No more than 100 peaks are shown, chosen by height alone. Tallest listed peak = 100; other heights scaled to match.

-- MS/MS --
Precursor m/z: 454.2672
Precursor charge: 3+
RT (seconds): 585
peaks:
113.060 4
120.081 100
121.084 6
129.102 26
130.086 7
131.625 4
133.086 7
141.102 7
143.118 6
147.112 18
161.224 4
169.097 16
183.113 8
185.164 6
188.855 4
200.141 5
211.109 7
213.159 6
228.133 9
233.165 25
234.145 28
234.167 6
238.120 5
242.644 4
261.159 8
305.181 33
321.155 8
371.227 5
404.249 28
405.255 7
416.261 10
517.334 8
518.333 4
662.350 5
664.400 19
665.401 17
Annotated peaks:
147.11	y(1)
234.15	y(2)
305.18	y(3)
404.25	y(4)
517.33	y(5)
664.40	y(6)
228.13	b(2)
129.10	y(1)-18
130.09	y(1)-17
211.11	b(2)-17
200.14	a(2)
141.10	int. PA-28
169.10	int. PA
185.16	int. IV-28
213.16	int. IV
233.17	int. LF-28
261.16	int. LF
371.23	int. IVAS
120.08	Imm-F
121.08	Imm-F M+1
234.17	int. LF-28 M+1
405.26	y(4) M+1
518.33	y(5) M+1
What it could be:
- LNPASTLFIVASK, probability 0.50
- INPASTLFIVASK, probability 0.50
The sequence fits with Ile and with Leu.
Neutral mass: 1359.780 Da

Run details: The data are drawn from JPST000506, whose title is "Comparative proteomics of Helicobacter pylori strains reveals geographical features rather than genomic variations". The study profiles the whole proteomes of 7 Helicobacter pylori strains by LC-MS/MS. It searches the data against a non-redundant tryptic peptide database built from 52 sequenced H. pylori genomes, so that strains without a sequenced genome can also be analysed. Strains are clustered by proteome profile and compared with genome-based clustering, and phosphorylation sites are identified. Sample details: organism: Helicobacter pylori. Proteins were cut into peptides with trypsin.